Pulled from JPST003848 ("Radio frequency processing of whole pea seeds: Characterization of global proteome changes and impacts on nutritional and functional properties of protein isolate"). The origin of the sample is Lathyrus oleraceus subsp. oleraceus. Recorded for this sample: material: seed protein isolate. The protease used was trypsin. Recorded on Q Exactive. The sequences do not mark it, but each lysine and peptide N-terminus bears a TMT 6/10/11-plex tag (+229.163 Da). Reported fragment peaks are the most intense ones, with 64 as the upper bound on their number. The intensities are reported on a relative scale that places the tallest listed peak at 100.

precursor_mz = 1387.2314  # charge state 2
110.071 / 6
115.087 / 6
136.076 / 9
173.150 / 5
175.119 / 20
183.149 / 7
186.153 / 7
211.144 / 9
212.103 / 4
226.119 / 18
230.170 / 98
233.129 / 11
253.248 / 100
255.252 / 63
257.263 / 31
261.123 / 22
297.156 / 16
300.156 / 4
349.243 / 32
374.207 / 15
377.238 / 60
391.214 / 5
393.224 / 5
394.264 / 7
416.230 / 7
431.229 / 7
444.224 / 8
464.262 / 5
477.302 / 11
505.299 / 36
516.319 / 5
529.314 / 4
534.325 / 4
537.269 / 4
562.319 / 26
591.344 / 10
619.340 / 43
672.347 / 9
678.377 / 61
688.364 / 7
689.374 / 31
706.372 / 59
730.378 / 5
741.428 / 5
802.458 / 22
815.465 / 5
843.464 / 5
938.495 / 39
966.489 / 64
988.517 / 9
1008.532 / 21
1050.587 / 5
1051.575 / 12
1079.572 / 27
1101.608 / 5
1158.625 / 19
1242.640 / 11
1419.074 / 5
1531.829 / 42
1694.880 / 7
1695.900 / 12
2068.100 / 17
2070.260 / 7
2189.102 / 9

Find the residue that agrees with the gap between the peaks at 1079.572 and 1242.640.
The distance between the peaks is 163.068, which fits the residue mass of tyrosine (Y), 163.063.

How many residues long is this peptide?
It contains 23 residues.

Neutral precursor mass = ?
That works out to 2772.448 Da: (m/z − 1.00728) × 2.

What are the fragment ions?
{"230.170": "tag ion", "966.489": "b7", "678.377": "a5", "377.238": "b1", "706.372": "b5", "619.340": "b4", "1531.829": "y14", "938.495": "a7", "505.299": "b2", "349.243": "a1", "689.374": "y6", "1079.572": "b8", "562.319": "b3", "802.458": "y7", "261.123": "int(PY)", "175.119": "y1", "1158.625": "y11", "226.119": "int(PQ)", "2068.100": "y18", "297.156": "int(PQA)", "374.207": "int(PYI)", "1051.575": "a8", "477.302": "a2", "233.129": "int(PY-CO)", "1242.640": "b9", "591.344": "a4", "211.144": "int(PL)", "672.347": "y6-NH3", "988.517": "y9", "136.076": "imm Y", "444.224": "int(PQAF)", "1694.880": "y15", "688.364": "b5-H2O", "431.229": "int(PLYG)", "183.149": "int(PL-CO)", "464.262": "y4", "393.224": "y3", "1101.608": "y10", "534.325": "a3", "537.269": "int(PYIY)", "300.156": "int(LGE)"}

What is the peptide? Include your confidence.
FQGGSPYIYPLYGLGELPQAFAR (99%)

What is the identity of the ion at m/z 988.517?
The signal at m/z 988.517 is annotated y9: the last 9 residues (GELPQAFAR), charge 1+.